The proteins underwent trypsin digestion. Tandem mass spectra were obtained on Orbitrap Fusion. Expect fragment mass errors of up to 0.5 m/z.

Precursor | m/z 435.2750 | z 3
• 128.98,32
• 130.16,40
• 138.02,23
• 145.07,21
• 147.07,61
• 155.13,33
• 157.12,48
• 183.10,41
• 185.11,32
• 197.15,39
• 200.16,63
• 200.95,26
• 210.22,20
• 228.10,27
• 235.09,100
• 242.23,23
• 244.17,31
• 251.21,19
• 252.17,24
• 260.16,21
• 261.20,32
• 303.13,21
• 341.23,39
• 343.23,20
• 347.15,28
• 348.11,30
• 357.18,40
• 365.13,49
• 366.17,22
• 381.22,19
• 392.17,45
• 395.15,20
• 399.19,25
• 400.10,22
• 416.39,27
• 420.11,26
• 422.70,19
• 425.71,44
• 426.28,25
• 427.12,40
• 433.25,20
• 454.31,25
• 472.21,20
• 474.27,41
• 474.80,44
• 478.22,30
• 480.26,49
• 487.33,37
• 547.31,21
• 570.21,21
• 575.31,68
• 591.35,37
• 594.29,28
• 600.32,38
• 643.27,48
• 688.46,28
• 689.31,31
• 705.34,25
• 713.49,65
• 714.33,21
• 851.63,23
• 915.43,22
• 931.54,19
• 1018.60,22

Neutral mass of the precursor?
The value is 1302.803 Da, the product of (m/z − 1.00728) and 3.

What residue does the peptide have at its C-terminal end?
K, that is, lysine.

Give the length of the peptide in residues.
A total of 12 residues.

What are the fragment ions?
147.07 [y(1)]; 260.16 [y(2)]; 487.33 [y(4)]; 244.17 [y(4)^2]; 600.32 [y(5)]; 713.49 [y(6)]; 425.71 [y(7)^2]; 474.80 [y(8)^2]; 1018.60 [y(9)]; 185.11 [b(2)]; 454.31 [b(5)]; 591.35 [b(6)]; 931.54 [b(9)]; 242.23 [y(2)-H2O]; 157.12 [a(2)]; 357.18 [b(4) or y(6)^2]; 714.33 [y(6)+i]

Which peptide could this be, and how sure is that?
IATAPHIINLLK (99%)

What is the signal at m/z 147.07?
The peak at m/z 147.07 belongs to y(1), i.e. the last residue (K), charge 1+.

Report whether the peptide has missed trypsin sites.
None present.